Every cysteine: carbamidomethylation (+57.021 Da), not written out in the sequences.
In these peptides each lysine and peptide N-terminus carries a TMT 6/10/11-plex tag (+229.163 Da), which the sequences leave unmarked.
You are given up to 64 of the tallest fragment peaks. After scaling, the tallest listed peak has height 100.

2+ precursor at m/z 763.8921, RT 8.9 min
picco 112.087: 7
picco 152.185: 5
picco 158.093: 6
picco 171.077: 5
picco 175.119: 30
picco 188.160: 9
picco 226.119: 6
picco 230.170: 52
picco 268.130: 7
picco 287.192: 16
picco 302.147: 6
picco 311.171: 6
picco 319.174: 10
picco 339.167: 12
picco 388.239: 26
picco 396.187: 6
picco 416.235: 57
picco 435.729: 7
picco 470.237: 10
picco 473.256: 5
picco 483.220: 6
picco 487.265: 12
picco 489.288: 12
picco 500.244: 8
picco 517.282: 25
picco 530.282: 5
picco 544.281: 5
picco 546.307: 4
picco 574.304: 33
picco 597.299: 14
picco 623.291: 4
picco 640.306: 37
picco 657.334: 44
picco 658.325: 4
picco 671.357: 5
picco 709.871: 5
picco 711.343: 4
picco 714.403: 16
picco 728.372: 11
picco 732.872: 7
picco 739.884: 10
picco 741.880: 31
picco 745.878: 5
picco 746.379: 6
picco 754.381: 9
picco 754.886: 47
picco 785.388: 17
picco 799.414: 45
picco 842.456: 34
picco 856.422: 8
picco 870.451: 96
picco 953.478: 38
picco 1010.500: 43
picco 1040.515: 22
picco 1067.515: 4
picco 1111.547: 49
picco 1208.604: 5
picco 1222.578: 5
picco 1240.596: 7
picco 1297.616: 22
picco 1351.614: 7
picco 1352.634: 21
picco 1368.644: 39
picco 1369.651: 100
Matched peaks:
* 175.119 = y1
* 319.174 = y3
* 487.265 = y5
* 544.281 = y6
* 657.334 = y7
* 728.372 = y8
* 785.388 = y9
* 856.422 = y10
* 953.478 = y11
* 1010.500 = y12
* 1111.547 = y13
* 1240.596 = y14
* 287.192 = b1
* 416.235 = b2
* 517.282 = b3
* 574.304 = b4
* 671.357 = b5
* 799.414 = b7
* 870.451 = b8
* 1040.515 = b10
* 1208.604 = b12
* 158.093 = y1-NH3
* 302.147 = y3-NH3
* 470.237 = y5-NH3
* 640.306 = y7-NH3
* 711.343 = y8-NH3
* 1222.578 = y14-H2O
* 388.239 = a2
* 489.288 = a3
* 546.307 = a4
* 842.456 = a8
* 754.886 = precursor-H2O^2
* 171.077 = internal P(+15.99)G
* 226.119 = internal GPA
* 268.130 = internal P(+15.99)GP
* 339.167 = internal AP(+15.99)GP
* 396.187 = internal P(+15.99)GPAG
* 483.220 = internal P(+15.99)GPAGS
* 112.087 = imm R-NH3
* 230.170 = whole tag
Suggested sequence: GETGPAGAP(+15.99)GPAGSR - probable
Mods: oxidation on P9
Elemental formula: C60[13C]4H104N19[15N]O23
Theoretical neutral mass: 1525.7688 Da
Share of listed intensity explained: 71%
Bonds covered: 12 of 14
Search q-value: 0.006
Protein match: Collagen alpha-1(III) chain (Fragments) (COL3A1, P12105)
Residues: 779-793
Species: Gallus gallus
Order not shown by the fragments: P11-A12, G13-S14

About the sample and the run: The origin of the sample is Gallus gallus. Sample details: strain: specific-pathogen-free chicken; material: bursa of Fabricius; fraction: 5. Enzyme: trypsin. Acquired on Q Exactive Plus with HCD.